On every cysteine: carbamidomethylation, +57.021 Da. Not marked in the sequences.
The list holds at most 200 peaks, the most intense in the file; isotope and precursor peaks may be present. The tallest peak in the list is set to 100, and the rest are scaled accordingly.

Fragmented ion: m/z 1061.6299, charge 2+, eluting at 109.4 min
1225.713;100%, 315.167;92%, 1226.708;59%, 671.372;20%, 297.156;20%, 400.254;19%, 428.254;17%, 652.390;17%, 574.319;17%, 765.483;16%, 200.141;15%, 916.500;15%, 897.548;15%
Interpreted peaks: y5 = 574.32 | y11 = 1225.71 | b3 +ISN = 315.17 | b4 +I = 428.25 | b6 +KD = 671.37 | b8 +LL = 897.55 | b3-H2O = 297.16 | b12-H2O++ = 652.39 | a4 = 400.25 | y11 iso1 = 1226.71
Best hit: ISNIKDLLPIVDKVIQEGK, 0.90
Modified residues: none
Calculated mass: 2121.2409 Da
Mass error: +2.0 ppm

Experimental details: The origin of the sample is Microbacterium sp. LEw-1055. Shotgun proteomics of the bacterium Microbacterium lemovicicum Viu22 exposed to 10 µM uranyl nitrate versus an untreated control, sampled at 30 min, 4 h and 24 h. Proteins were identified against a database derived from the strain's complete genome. Sample details: strain: Viu22. The sample was digested using trypsin. Instrument for these spectra: Q Exactive HF.